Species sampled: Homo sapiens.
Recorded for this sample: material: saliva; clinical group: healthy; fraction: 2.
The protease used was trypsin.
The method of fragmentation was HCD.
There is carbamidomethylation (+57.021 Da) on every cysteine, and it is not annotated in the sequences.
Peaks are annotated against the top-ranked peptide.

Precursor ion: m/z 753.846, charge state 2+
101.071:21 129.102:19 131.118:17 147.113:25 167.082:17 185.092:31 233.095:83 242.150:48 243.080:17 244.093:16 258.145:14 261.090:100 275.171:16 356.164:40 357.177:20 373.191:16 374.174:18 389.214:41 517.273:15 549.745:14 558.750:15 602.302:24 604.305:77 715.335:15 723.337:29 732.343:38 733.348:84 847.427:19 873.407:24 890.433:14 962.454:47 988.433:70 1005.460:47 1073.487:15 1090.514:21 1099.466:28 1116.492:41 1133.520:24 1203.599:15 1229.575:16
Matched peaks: imm Q (101.07); y1-H2O (129.10); y1 (147.11); a2 (233.10); internal-LQ (242.15); b2-H2O (243.08); internal-QD (244.09); y2-NH3 (258.15); b2 (261.09); y2 (275.17); b3-H2O (356.16); internal-LQD (357.18); internal-MLQ (373.19); b3 (374.17); y3 (389.21); y4 (517.27); y9-NH3++ (558.75); y5 (604.31); y6-H2O (715.34); y6 (733.35); y7-NH3 (873.41); y7 (890.43); y8-NH3 (988.43); y8 (1005.46); y9-NH3 (1116.49); y9 (1133.52); y10-NH3 (1229.58)
Rank 1: EMLQDR(cit)ESQNQK [99%]
Calculated mass: 1505.6780 Da | Intensity explained: 75% | Neutral mass: 1505.677 Da | Stretches of unproven order: E1-M2